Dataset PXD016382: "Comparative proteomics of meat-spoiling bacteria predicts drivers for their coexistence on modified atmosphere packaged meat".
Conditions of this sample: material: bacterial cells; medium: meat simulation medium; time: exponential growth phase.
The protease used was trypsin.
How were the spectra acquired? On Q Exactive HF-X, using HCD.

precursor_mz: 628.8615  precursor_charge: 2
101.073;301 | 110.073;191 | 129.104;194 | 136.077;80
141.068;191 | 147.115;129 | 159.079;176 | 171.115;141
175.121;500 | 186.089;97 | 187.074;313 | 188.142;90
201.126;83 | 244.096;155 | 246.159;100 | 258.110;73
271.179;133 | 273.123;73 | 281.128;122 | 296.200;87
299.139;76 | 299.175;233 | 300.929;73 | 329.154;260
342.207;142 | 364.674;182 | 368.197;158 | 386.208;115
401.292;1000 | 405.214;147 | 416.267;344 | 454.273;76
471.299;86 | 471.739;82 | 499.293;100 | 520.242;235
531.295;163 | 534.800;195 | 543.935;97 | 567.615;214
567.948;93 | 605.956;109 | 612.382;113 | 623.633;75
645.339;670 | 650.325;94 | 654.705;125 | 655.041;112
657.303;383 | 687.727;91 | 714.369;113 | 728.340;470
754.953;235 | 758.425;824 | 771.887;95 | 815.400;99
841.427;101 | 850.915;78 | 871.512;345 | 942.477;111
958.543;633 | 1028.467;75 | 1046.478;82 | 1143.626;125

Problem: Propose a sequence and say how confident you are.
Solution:
1. LGQSLINDGIAR, probability 99%

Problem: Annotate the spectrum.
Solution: 175.121 (y1), 246.159 (y2), 416.267 (y4), 531.295 (y5), 645.339 (y6), 758.425 (y7), 871.512 (y8), 958.543 (y9), 1143.626 (y11), 171.115 (b2), 299.175 (b3), 386.208 (b4), 499.293 (b5), 612.382 (b6), 534.800 (y10-H2O++), 368.197 (b4-H2O), 271.179 (a3), 471.299 (a5), 186.089 (int. GQ), 201.126 (int. SL), 273.123 (int. GQS), 101.073 (imm(Q))